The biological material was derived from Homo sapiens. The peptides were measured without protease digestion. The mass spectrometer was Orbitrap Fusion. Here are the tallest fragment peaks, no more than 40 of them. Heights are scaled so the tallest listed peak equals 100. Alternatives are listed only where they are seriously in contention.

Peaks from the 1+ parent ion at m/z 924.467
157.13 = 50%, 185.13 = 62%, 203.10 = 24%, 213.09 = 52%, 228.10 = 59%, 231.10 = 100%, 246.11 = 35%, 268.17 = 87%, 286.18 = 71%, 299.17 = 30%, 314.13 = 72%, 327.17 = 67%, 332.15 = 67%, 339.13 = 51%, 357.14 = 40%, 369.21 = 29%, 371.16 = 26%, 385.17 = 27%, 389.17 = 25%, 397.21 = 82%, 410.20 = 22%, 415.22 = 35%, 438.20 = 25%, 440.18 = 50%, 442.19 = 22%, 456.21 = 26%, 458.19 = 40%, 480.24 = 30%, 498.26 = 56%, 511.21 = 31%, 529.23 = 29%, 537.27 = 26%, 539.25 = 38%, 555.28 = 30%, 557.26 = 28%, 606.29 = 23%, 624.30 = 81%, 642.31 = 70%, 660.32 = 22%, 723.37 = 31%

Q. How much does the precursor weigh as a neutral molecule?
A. 923.460 Da, which is the difference m/z − 1.00728 multiplied by 1.

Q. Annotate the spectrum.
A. 185.13 b2 +AL; 286.18 b3 +T; 415.22 b4 +E; 660.32 b7 +TGS; 397.21 b4-H2O; 498.26 b5-H2O; 555.28 b6-H2O; 642.31 b7-H2O; 157.13 a2; 228.10 int(TGS-H2O); 246.11 int(TGS); 314.13 int(TET-H2O); 332.15 int(TET); 389.17 int(TETG)

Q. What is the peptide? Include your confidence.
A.
1. ALTETGSVF, 0.98

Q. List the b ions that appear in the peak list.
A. b2, b3, b4 and b7.

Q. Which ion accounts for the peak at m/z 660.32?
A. You are looking at b7 at m/z 660.32, which corresponds to the first 7 residues (ALTETGS), charge 1+.